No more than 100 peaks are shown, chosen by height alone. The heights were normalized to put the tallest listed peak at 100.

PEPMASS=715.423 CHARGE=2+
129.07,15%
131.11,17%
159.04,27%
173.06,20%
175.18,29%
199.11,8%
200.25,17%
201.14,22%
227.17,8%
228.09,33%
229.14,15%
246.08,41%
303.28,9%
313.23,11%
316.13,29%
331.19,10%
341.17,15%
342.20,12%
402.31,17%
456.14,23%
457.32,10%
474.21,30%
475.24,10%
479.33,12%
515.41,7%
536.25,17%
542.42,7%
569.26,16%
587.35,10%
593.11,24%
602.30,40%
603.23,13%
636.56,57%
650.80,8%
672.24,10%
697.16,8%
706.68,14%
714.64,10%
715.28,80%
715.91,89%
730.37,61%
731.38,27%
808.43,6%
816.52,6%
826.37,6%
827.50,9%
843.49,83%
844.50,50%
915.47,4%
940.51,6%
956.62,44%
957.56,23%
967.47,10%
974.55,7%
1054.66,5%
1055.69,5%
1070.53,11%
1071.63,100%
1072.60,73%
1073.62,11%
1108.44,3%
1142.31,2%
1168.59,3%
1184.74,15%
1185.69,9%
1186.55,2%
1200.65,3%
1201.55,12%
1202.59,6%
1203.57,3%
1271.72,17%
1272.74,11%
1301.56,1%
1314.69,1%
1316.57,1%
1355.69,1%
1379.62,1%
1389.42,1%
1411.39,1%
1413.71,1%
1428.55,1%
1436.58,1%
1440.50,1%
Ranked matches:
  SASIDILQSIVKR (almost certain, 99%)
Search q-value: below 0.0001
Observed mass: 1428.831 Da
Order not shown by the fragments: S1-A2
Fragment ions:
131.11 → a_2
159.04 → b_2
175.18 → y_1
228.09 → b_3-18
246.08 → b_3
303.28 → y_2
331.19 → a_4
341.17 → b_4-18
402.31 → y_3
456.14 → b_5-18
474.21 → b_5
475.24 → b_5 M+1
515.41 → y_4
536.25 → y_9^2+
569.26 → b_6-18
587.35 → b_6
593.11 → y_10^2+
602.30 → y_5
603.23 → y_5 M+1
636.56 → y_11^2+
706.68 → precursor-18^2+
730.37 → y_6
731.38 → y_6 M+1
826.37 → y_7-17
843.49 → y_7
844.50 → y_7 M+1
915.47 → b_9
956.62 → y_8
957.56 → y_8 M+1
1054.66 → y_9-17
1071.63 → y_9
1072.60 → y_9 M+1
1184.74 → y_10
1185.69 → y_10 M+1
1271.72 → y_11
1272.74 → y_11 M+1

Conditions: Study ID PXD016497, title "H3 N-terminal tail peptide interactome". The specimen is from Xenopus laevis. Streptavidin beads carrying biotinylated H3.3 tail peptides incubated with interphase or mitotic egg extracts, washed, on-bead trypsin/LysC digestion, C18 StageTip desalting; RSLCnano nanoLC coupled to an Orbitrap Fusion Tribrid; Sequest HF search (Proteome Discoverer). The sample: material: egg extract; extract: biotinylated H3.3 N-terminal tail peptide pull-down, streptavidin beads. For digestion, trypsin was used. For these spectra the fragmentation method was HCD. Fragment m/z values are accurate only to about 0.5.